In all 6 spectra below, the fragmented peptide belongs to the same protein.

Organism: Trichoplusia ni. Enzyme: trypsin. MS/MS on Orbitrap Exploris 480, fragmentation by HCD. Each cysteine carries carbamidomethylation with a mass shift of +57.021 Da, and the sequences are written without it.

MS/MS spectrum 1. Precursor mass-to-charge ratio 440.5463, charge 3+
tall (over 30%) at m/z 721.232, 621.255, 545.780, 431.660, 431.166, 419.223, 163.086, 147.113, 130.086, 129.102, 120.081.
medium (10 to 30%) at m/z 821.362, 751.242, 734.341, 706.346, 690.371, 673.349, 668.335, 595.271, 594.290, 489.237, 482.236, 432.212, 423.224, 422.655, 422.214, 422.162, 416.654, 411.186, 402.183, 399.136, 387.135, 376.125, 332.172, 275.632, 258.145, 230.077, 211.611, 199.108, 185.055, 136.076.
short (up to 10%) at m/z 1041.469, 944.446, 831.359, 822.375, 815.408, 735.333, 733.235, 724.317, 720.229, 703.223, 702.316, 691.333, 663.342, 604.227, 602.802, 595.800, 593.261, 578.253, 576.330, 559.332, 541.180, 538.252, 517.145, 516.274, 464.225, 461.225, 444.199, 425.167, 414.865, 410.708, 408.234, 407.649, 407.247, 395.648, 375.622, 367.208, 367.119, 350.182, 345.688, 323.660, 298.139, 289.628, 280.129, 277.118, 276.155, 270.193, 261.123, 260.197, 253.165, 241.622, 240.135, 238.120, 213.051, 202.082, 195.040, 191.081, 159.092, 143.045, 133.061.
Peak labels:
147.11  y1
276.16  y2
423.22  y3
538.25  y4
595.27  y5
298.14  y5 2+
724.32  y6
821.36  y7
411.19  y7 2+
489.24  y8 2+
545.78  y9 2+
602.80  y10 2+
230.08  b2
129.10  y1-H2O
130.09  y1-NH3
258.15  y2-H2O
289.63  y5-NH3 2+
402.18  y7-H2O 2+
594.29  y10-NH3 2+
213.05  b2-NH3
482.24  b4-NH3
241.62  b4-NH3 2+
202.08  a2
120.08  immonium F
Call: DNLRPEGDFEK - firm, 99%

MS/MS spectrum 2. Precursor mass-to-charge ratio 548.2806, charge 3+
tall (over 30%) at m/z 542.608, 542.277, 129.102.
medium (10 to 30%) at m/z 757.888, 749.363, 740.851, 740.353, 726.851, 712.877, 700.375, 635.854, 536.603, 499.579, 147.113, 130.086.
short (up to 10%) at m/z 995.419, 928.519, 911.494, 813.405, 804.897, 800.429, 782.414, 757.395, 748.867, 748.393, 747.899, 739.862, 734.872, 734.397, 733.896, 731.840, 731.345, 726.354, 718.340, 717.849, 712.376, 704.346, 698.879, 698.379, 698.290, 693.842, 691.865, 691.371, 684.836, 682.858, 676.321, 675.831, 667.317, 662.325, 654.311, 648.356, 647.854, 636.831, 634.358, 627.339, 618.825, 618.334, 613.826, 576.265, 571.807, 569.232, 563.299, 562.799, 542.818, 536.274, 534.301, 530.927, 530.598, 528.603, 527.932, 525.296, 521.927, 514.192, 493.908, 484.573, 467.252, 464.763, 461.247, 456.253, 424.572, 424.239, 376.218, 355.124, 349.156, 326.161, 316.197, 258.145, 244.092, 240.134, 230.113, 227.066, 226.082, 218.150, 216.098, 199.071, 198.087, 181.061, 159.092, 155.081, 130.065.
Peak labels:
147.11  y1
376.22  y3
316.20  y5 2+
928.52  y8
464.76  y8 2+
542.82  y9 2+
635.85  y10 2+
424.24  y10 3+
700.38  y11 2+
467.25  y11 3+
757.89  y12 2+
244.09  b2
684.84  b11 2+
748.87  b12 2+
129.10  y1-H2O
130.09  y1-NH3
258.15  y2-NH3
911.49  y8-NH3
456.25  y8-NH3 2+
534.30  y9-NH3 2+
627.34  y10-NH3 2+
691.37  y11-H2O 2+
691.87  y11-NH3 2+
226.08  b2-H2O
227.07  b2-NH3
355.12  b3-H2O
698.29  b5-NH3
349.16  b5-H2O 2+
995.42  b8-NH3
576.27  b9-NH3 2+
675.83  b11-H2O 2+
676.32  b11-NH3 2+
739.86  b12-H2O 2+
740.35  b12-NH3 2+
216.10  a2
542.28  p-H2O 3+
542.61  p-NH3 3+
230.11  int TQ
159.09  immonium W
424.57  y10 3+ isotope
740.85  b12-NH3 2+ isotope
Call: QDEWRPAERVTQK - firm, 99%

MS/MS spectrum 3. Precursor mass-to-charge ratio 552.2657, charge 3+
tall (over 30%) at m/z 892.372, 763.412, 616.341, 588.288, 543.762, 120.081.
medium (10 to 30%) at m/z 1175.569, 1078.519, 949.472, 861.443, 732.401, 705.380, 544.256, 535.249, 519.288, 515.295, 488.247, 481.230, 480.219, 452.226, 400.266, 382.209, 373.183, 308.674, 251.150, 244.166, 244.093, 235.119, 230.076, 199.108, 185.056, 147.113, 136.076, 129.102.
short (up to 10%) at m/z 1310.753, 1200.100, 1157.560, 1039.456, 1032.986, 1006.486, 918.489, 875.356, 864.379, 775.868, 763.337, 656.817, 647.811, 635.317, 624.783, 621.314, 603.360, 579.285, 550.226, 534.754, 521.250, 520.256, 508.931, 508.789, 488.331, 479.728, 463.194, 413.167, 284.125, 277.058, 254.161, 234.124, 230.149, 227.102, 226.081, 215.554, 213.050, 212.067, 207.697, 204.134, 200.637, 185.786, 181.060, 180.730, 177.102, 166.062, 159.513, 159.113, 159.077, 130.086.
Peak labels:
147.11  y1
244.17  y2
400.27  y3
200.64  y3 2+
515.30  y4
616.34  y5
308.67  y5 2+
763.41  y6
382.21  y6 2+
949.47  y8
1078.52  y9
1175.57  y10
588.29  y10 2+
656.82  y11 2+
230.08  b2
480.22  b4
763.34  b7
892.37  b8
1039.46  b9
129.10  y1-H2O
130.09  y1-NH3
1157.56  y10-H2O
579.29  y10-H2O 2+
647.81  y11-H2O 2+
212.07  b2-H2O
213.05  b2-NH3
463.19  b4-NH3
875.36  b8-NH3
452.23  a4
864.38  a8
199.11  int PE-CO
227.10  int PE
235.12  int HP
251.15  int LH
254.16  int RP
284.13  int PEG
373.18  int TDR
413.17  int PEGE
120.08  immonium F
Call: DNLHPEGEFTDRPK - firm, 99%

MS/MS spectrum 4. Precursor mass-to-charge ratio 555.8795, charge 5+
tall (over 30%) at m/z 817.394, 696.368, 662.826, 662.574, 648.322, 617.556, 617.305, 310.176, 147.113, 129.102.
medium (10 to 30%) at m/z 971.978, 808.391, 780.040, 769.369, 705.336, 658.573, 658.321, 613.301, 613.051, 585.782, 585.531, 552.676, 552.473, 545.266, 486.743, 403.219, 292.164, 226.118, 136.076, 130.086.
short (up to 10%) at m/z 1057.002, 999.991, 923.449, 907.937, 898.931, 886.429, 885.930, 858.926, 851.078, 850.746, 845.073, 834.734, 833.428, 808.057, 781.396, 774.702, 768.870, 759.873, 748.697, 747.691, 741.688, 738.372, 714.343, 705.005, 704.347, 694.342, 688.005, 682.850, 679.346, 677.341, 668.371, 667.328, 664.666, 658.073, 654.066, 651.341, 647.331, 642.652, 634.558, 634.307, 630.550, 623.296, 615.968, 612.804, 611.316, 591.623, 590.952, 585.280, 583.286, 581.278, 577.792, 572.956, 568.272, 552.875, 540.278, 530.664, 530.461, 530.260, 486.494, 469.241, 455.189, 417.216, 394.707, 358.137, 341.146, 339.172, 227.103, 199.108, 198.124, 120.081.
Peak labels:
147.11  y1
310.18  y2
858.93  y14 2+
572.96  y14 3+
923.45  y15 2+
615.97  y15 3+
971.98  y16 2+
648.32  y16 3+
808.06  y20 3+
850.75  y21 3+
469.24  b4
583.29  b5
696.37  b6
833.43  b7
417.22  b7 2+
530.26  b9 2+
623.30  b11 2+
129.10  y1-H2O
130.09  y1-NH3
292.16  y2-H2O
226.12  b4-H2O 2+
679.35  b6-NH3
668.37  a6
552.47  p-NH3 5+
341.15  int PQD
358.14  int QDN
455.19  int PQDN
568.27  int PQDNL
705.34  int PQDNLH
120.08  immonium F
136.08  immonium Y
552.68  p-NH3 5+ isotope
552.88  p-NH3 5+ 2nd isotope
808.39  y20 3+ isotope
851.08  y21 3+ isotope
Call: KPQDNLHPEGEFTTRRTITEDYK - firm, 98%

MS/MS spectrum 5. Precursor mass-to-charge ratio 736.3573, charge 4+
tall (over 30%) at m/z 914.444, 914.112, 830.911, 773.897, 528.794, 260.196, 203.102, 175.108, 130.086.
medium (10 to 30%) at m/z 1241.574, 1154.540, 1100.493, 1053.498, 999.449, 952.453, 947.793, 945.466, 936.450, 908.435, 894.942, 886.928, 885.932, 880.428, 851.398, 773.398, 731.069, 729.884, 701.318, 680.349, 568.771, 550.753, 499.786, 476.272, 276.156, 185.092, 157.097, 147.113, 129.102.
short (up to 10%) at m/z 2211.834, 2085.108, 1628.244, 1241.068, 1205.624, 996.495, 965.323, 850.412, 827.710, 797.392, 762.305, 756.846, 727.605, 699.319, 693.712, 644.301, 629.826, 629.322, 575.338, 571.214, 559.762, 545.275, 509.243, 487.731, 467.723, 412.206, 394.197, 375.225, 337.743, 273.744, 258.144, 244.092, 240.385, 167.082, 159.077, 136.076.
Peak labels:
147.11  y1
260.20  y2
375.23  y3
476.27  y4
575.34  y5
528.79  y9 2+
629.83  y11 2+
680.35  y12 2+
729.88  y13 2+
773.40  y14 2+
830.91  y15 2+
894.94  y16 2+
945.47  y17 2+
880.43  y23 3+
914.11  y24 3+
947.79  y25 3+
203.10  b2
851.40  b7
952.45  b8
1053.50  b9
1154.54  b10
699.32  b12 2+
129.10  y1-H2O
130.09  y1-NH3
885.93  y16-H2O 2+
185.09  b2-H2O
467.72  b8-H2O 2+
568.77  b10-H2O 2+
175.11  a2
276.16  a3
244.09  int QD
136.08  immonium Y
773.90  y14 2+ isotope
914.44  y24 3+ isotope
Call: TTTNNRYTTTQDSVTSDTRSHVTDIK - firm, 99%

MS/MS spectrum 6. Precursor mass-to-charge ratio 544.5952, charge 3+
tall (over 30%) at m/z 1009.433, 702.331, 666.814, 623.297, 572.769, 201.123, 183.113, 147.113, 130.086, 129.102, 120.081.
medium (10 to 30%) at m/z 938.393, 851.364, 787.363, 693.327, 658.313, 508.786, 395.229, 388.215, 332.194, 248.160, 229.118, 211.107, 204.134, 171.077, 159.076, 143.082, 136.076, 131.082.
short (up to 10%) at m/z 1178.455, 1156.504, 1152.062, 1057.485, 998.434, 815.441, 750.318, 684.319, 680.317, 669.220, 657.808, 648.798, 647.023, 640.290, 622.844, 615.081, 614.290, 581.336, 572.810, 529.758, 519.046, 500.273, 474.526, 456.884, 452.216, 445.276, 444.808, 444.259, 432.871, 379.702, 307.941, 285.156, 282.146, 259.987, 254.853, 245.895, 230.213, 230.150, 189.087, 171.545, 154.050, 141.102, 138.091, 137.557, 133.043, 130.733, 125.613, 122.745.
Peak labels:
147.11  y1
248.16  y2
395.23  y3
787.36  y7
572.77  y10 2+
623.30  y11 2+
666.81  y12 2+
702.33  y13 2+
229.12  b2
129.10  y1-H2O
130.09  y1-NH3
230.15  y2-H2O
614.29  y11-H2O 2+
657.81  y12-H2O 2+
693.33  y13-H2O 2+
211.11  b2-H2O
282.15  b3-H2O
201.12  a2
131.08  int AS-CO
159.08  int AS
171.08  int ST-H2O
189.09  int ST
120.08  immonium F
136.08  immonium Y
658.31  y12-H2O 2+ isotope
Call: EVASTSNRYGGDFTK - firm, 99%

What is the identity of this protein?
Titin isoform X1 (LOC113495447, A0A7E5VNR1).